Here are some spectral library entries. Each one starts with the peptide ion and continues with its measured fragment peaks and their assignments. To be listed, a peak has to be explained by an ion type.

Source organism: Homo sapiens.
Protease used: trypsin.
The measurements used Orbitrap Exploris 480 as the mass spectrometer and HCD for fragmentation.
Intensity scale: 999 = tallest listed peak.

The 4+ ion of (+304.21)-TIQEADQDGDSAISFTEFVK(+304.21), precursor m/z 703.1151
120.081 / 759 F immonium;
187.071 / 53 int(AD);
201.087 / 53 int(EA);
231.097 / 82 int(TE);
231.112 / 70 int(FT-H2O);
244.093 / 131 int(DQ);
249.123 / 63 int(FT);
258.108 / 73 int(QE);
305.214 / 132 cleaved tag;
406.262 / 388 b1;
451.320 / 999 y1;
491.351 / 56 a2;
501.335 / 71 b2-H2O;
519.346 / 592 b2;
550.388 / 490 y2;
647.404 / 518 b3;
697.457 / 285 y3;
776.447 / 374 b4;
826.499 / 95 y4;
847.482 / 254 b5;
927.548 / 87 y5;
962.511 / 191 b6;
1090.569 / 53 b7;
1161.647 / 60 y7
How sure: firm